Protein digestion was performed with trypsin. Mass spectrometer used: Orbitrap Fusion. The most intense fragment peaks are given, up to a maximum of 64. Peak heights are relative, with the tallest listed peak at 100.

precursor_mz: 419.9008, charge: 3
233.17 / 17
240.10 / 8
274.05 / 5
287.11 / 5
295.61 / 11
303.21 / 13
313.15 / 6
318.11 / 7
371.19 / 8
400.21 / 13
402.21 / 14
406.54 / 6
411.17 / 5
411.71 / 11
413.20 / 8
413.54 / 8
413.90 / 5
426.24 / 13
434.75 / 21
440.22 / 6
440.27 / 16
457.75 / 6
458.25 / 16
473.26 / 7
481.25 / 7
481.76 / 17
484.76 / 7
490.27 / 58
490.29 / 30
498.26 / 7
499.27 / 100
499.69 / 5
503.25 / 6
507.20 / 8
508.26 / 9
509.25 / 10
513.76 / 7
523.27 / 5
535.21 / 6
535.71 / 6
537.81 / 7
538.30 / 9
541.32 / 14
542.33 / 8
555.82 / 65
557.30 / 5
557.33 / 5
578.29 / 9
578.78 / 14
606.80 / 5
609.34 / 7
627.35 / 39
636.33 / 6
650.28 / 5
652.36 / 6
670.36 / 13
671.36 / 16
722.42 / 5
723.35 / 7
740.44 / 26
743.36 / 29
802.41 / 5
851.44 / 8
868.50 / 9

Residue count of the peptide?
Residue count: 10.

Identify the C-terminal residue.
K, lysine.

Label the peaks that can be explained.
490.29: y4, 627.35: y5 +H, 740.44: y6 +I, 868.50: y7 +Q, 434.75: y7^2+, 499.27: y8^2+ +E, 555.82: y9^2+ +I, 609.34: y5-18, 426.24: y7-17^2+, 490.27: y8-18^2+, 233.17: a2, 413.90: precursor-18^3+, 371.19: internal IEQ, 481.25: internal HSQK

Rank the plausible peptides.
FIEQIHSQKK (99%)

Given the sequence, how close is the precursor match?
The calculated m/z comes out at 419.9032, for an error of -5.7 ppm.

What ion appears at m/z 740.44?
m/z 740.44 corresponds to y6, i.e. the last 6 residues (IHSQKK), charge 1+.

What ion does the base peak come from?
The ion observed at m/z 499.27 is y8^2+. It represents the last 8 residues (EQIHSQKK), charge 2+.

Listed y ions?
y4, y5, y6, y7, y8 and y9.